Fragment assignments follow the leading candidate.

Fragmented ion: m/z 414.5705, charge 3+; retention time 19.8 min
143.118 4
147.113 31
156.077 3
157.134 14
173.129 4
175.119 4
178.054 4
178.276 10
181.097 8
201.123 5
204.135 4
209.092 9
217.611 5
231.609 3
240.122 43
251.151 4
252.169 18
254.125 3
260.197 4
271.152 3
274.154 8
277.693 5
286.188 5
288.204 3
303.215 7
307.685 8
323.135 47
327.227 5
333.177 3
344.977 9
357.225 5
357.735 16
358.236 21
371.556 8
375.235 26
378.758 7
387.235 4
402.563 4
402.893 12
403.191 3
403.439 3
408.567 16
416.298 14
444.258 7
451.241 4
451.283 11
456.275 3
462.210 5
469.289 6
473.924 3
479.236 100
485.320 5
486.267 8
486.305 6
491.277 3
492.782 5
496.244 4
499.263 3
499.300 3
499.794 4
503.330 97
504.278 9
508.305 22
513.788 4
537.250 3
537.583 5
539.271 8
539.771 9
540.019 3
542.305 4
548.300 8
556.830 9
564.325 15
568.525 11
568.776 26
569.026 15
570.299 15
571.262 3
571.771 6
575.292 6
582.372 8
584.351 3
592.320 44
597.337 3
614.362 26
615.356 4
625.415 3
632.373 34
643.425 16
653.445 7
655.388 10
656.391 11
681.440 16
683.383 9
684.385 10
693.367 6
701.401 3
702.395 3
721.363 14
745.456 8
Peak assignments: 147.113 y1 +K; 303.215 y2 +R; 416.298 y3 +L; 503.330 y4 +S; 252.169 y4²⁺; 632.373 y5 +E; 745.456 y6 +L; 451.283 y7²⁺ +R; 508.305 y8²⁺ +N; 556.830 y9²⁺ +P; 371.556 y9³⁺; 548.300 b9²⁺; 286.188 y2-NH3; 485.320 y4-H2O; 486.305 y4-NH3; 614.362 y5-H2O; 307.685 y5-H2O²⁺; 499.300 y8-H2O²⁺; 499.794 y8-NH3²⁺; 209.092 b2-H2O; 323.135 b3-H2O; 479.236 b4-H2O; 240.122 b4-H2O²⁺; 592.320 b5-H2O; 721.363 b6-H2O; 408.567 precursor-H2O³⁺; 173.129 internal-SL-CO; 201.123 internal-SL; 271.152 internal-NR; 357.225 internal-SLR; 486.267 internal-RLES
Plausible peptides:
  EPNRLESLRK, 0.99
Formula: C52H92N18O17
Precursor mass error: +0.7 ppm
Intensity explained: 56%
Protein match: Kinetochore protein NDC80 homolog (NDC80, O14777)
Protein positions: 289-298
Neutral mass: 1240.690 Da
Residues whose order the peaks leave open: none

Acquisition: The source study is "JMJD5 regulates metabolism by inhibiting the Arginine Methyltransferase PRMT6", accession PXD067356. Organisms in this study: Homo sapiens and Mus musculus. Enzyme used for proteolysis: trypsin. The instrument was Orbitrap Fusion Lumos, and the fragmentation method was HCD.